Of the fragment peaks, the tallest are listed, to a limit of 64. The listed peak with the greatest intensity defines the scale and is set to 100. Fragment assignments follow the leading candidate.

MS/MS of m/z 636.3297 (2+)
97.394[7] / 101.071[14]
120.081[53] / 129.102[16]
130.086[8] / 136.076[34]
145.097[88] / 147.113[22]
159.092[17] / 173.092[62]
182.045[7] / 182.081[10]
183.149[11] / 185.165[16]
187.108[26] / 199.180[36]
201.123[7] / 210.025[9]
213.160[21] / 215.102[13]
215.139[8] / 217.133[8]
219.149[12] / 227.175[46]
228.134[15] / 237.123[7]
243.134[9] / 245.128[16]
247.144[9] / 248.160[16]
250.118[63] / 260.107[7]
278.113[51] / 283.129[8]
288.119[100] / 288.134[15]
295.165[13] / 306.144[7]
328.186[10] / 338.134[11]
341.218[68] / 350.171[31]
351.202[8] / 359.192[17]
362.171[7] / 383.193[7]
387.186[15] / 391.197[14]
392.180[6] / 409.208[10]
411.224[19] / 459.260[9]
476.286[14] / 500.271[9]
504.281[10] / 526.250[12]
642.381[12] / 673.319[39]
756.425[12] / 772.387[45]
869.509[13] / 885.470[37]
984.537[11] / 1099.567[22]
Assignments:
  147.11 y1
  248.16 y2
  411.22 y3
  526.25 y4
  673.32 y5
  772.39 y6
  885.47 y7
  984.54 y8
  1099.57 y9
  173.09 b2
  288.12 b3
  387.19 b4
  500.27 b5
  129.10 y1-H2O
  130.09 y1-NH3
  145.10 a2
  359.19 a4
  185.17 internal VL-CO
  187.11 internal DV-CO
  213.16 internal VL
  215.10 internal DV
  219.15 internal VF-CO
  247.14 internal VF
  328.19 internal DVL
  362.17 internal VFD
  120.08 immonium F
  136.08 immonium Y
Hits:
1. TADVLVFDYTK (prob. 0.99)
PTMs: none
Formula: C59H90N12O19
Theoretical neutral mass: 1270.6445 Da
Share of listed intensity explained: 55%
Source protein: Histone-binding protein RBBP4-like N-terminal domain-containing protein (PLOB_00000008, A0ABN8MST7)
Residues whose order the peaks leave open: T1-A2

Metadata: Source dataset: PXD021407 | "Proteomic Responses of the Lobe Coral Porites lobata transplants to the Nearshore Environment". The sample was prepared from Porites lobata. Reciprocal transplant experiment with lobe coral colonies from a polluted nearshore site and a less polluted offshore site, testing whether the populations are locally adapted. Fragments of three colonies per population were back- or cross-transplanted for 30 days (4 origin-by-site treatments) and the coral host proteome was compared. Conditions of this sample: material: coral fragment; extract: host S9 post-mitochondrial protein fraction, tryptic digest. Proteins were proteolysed with trypsin. The instrument was Q Exactive, and the fragmentation method was HCD.